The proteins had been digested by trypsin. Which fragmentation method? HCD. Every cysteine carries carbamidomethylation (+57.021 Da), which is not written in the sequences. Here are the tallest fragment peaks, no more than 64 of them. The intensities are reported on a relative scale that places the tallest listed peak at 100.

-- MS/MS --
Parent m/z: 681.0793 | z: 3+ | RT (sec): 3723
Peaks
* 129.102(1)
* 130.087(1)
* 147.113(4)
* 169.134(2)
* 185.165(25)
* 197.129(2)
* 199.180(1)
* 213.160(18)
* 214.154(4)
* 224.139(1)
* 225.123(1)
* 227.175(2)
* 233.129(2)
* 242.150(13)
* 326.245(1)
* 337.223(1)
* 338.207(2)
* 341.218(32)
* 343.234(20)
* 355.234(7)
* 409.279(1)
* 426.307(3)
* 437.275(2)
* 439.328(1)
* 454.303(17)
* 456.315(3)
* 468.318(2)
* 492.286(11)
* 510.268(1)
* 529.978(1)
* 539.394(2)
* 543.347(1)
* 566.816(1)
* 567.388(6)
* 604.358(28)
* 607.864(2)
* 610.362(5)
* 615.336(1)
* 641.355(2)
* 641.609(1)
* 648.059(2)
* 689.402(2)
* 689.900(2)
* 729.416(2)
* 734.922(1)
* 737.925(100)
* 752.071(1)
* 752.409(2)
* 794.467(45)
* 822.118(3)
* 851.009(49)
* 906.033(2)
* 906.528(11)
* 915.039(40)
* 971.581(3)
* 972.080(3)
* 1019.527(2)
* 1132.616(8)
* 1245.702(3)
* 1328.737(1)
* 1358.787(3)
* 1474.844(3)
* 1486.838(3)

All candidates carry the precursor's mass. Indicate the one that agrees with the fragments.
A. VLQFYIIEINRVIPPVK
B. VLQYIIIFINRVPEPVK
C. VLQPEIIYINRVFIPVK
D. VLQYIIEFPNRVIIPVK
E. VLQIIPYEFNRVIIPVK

E: VLQIIPYEFNRVIIPVK. In terms of matched b and y ions, the counts are 7 for A, 7 for B, 9 for C, 8 for D and 16 for E.

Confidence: 0.99
Matched peaks:
ion	m/z
y1	147.113
y3	343.234
y4	456.315
y9^2+	543.347
y10^2+	607.864
y11^2+	689.402
y12	1474.844
y12^2+	737.925
y13^2+	794.467
y14^2+	851.009
y15^2+	915.039
y15^3+	610.362
y16^2+	971.581
y16^3+	648.059
b2	213.160
b3	341.218
b4	454.303
b5	567.388
y1-H2O	129.102
y1-NH3	130.087
y12-NH3^2+	729.416
y15-H2O^2+	906.033
y15-NH3^2+	906.528
b4-NH3	437.275
a2	185.165
a4	426.307
a5	539.394
PV-CO internal	169.134
PV internal	197.129
II-CO internal	199.180
LQ-CO internal	214.154
II internal	227.175
LQ internal	242.150
VII internal	326.245
LQI internal	355.234
LQII internal	468.318
y11^2+ isotope	689.900
y16^2+ isotope	972.080